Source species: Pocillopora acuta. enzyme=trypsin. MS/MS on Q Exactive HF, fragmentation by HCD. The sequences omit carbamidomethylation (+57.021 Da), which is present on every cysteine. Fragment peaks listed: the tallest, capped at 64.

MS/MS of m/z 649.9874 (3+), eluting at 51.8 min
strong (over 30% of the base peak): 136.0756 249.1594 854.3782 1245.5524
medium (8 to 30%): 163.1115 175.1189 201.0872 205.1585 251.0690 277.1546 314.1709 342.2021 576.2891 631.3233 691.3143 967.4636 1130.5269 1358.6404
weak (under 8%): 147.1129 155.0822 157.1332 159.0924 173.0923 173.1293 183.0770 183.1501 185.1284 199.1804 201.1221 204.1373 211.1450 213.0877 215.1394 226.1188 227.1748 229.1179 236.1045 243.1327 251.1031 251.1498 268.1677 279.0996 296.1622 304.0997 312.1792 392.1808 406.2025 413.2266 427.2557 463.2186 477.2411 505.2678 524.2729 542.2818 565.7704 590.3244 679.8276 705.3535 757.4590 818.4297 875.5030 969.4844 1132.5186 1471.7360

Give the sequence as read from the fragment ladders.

Precursor m/z 649.9874 at 3+ works out to 1946.940 Da neutral mass.

Beginning at water plus a proton (19.018), read the y ions from the C-terminus:
y1 175.1189: +156.1011 = R
y2 312.1792: +137.0603 = H
y3 413.2266: +101.0474 = T
y4 576.2891: +163.0625 = Y
y5 691.3143: +115.0252 = D
y6 854.3782: +163.0639 = Y
y7 967.4636: +113.0854 = L/I
y8 1130.5269: +163.0633 = Y
y9 1245.5524: +115.0255 = D
y10 1358.6404: +113.0880 = L/I
y11 1471.7360: +113.0956 = L/I
Beyond the last y ion, up to the whole peptide (MH+): 476.21 = an unassigned stretch

b ladder as read from the N-terminus, with a proton (1.007) as the base:
b2 277.1546: +276.1473 = a gap, perhaps L/I + Y
b3 406.2025: +129.0479 = E
b4 477.2411: +71.0386 = A
b5 590.3244: +113.0833 = L/I
b7 818.4297: +228.1053 = a gap, perhaps D + L/I, or E + V, or M + P, or N + N

These singly charged ions give only part of the sequence: [276.1473 Da]EALLDYLYDYTHR. I and L are not distinguished.

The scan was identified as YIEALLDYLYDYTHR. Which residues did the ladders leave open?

276.1473 = YI (calculated 276.147)
The peptide's calculated mass is 1946.941 Da.

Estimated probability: 0.99
Fragment assignments: 175.1189 [y1] | 312.1792 [y2] | 413.2266 [y3] | 576.2891 [y4] | 691.3143 [y5] | 854.3782 [y6] | 967.4636 [y7] | 1130.5269 [y8] | 565.7704 [y8++] | 1245.5524 [y9] | 1358.6404 [y10] | 679.8276 [y10++] | 1471.7360 [y11] | 277.1546 [b2] | 406.2025 [b3] | 477.2411 [b4] | 590.3244 [b5] | 818.4297 [b7] | 249.1594 [a2] | 157.1332 [int(AL-CO)] | 173.0923 [int(EA-CO)] | 183.0770 [int(EA-H2O)] | 185.1284 [int(AL)] | 199.1804 [int(LL-CO)] | 201.0872 [int(EA)] | 201.1221 [int(LD-CO)] | 215.1394 [int(IE-CO)] | 227.1748 [int(LL)] | 229.1179 [int(LD)] | 243.1327 [int(IE)] | 251.1031 [int(DY-CO)] | 279.0996 [int(DY)] | 296.1622 [int(IEA-H2O)] | 314.1709 [int(IEA)] | 342.2021 [int(LLD)] | 392.1808 [int(LDY)] | 427.2557 [int(IEAL)] | 505.2678 [int(LLDY)] | 136.0756 [immonium Y]